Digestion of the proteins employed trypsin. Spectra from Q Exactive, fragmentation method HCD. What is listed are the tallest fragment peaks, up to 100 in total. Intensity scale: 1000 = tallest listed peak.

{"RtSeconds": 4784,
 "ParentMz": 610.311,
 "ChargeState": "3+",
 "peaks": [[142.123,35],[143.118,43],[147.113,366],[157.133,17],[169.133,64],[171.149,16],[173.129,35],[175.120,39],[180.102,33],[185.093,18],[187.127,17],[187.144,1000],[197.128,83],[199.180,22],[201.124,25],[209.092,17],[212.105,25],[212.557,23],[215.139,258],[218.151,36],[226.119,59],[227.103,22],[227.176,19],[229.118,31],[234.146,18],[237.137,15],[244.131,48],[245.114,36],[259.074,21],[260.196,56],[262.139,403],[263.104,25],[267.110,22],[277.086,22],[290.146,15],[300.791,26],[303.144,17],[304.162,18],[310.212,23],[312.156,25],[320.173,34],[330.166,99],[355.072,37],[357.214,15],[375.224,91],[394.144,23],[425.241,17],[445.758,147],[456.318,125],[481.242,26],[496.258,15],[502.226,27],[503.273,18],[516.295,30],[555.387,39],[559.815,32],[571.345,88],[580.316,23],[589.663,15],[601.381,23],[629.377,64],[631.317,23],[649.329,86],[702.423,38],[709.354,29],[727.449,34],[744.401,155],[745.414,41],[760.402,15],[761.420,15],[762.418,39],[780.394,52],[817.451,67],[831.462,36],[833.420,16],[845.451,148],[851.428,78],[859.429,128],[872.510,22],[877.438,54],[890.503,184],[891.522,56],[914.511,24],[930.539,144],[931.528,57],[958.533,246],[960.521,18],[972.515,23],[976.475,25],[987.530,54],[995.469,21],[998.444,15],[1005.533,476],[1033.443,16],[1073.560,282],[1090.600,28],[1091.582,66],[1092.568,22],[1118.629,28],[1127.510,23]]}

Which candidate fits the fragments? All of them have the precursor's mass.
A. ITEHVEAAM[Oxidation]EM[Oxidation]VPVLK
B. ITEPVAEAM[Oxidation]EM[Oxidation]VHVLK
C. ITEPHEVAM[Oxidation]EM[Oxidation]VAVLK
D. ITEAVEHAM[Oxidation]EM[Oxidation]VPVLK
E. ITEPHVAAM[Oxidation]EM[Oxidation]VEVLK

Option A: ITEHVEAAM[Oxidation]EM[Oxidation]VPVLK. Ion types: b and y; matched: 13 for A, 3 for B, 4 for C, 11 for D and 3 for E.

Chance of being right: 99%
Assigned peaks:
| m/z | ion |
|---|---|
| 187.144 | a2 |
| 147.113 | y1 |
| 215.139 | b2 |
| 456.318 | y4 |
| 197.128 | b2-H2O |
| 851.428 | b8 |
| 260.196 | y2 |
| 780.394 | b7 |
| 555.387 | y5 |
| 702.423 | y6 |
| 831.462 | y7 |
| 709.354 | b6 |
| 481.242 | b4 |
| 1127.510 | b10 |
| 580.316 | b5 |
| 310.212 | int PVL |
| 833.420 | b8-H2O |